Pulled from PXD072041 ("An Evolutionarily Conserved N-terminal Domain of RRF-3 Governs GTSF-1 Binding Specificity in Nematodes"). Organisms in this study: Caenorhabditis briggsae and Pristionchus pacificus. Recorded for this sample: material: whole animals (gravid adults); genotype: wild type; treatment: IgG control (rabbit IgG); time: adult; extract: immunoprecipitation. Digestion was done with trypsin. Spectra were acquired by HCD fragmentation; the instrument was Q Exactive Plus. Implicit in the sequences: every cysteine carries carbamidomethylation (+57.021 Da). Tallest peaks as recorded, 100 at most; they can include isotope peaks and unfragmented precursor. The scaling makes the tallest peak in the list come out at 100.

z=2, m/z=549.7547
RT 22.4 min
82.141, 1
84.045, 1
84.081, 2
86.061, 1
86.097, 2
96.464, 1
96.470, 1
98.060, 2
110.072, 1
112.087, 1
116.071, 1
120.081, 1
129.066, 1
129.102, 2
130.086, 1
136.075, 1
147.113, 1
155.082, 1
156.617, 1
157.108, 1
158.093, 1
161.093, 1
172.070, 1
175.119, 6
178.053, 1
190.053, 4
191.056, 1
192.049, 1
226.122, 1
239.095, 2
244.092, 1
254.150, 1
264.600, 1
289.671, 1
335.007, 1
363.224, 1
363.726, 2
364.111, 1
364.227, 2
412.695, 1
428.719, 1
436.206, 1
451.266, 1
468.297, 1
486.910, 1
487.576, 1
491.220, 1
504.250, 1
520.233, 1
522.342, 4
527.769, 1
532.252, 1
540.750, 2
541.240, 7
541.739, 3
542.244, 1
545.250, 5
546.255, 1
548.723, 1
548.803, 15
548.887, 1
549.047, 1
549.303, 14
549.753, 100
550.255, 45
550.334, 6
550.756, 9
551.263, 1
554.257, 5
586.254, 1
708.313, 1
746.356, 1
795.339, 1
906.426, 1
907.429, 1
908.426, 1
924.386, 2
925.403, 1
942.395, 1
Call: RICDYSER
Conf.: 95%
Other possibilities: none
Theoretical neutral mass: 1097.4924 Da | Share of listed intensity explained: 69% | Bonds covered: 5 of 7 | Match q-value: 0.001 | Source protein: Vinculin (WBGene00276993, A0A2A6BYP4) | Measured neutral mass: 1097.495 Da | Residues the ladder does not order: I2-D4
Peak annotations: 175.119 is y1+; 554.257 is y4+; 942.395 is y7+; 545.250 is b4+; 708.313 is b5+; 795.339 is b6+; 924.386 is b7+; 157.108 is y1-H2O+; 158.093 is y1-NH3+; 540.750 is p-H2O++; 541.240 is p-NH3++; 549.753 is p++; 84.045 is Imm-E-H2O; 86.097 is Imm-L/I; 112.087 is Imm-R-NH3; 136.075 is Imm-Y; 541.739 is p-NH3++ iso1; 542.244 is p-NH3++ iso2; 546.255 is b4+ iso1; 550.255 is p++ iso1; 550.756 is p++ iso2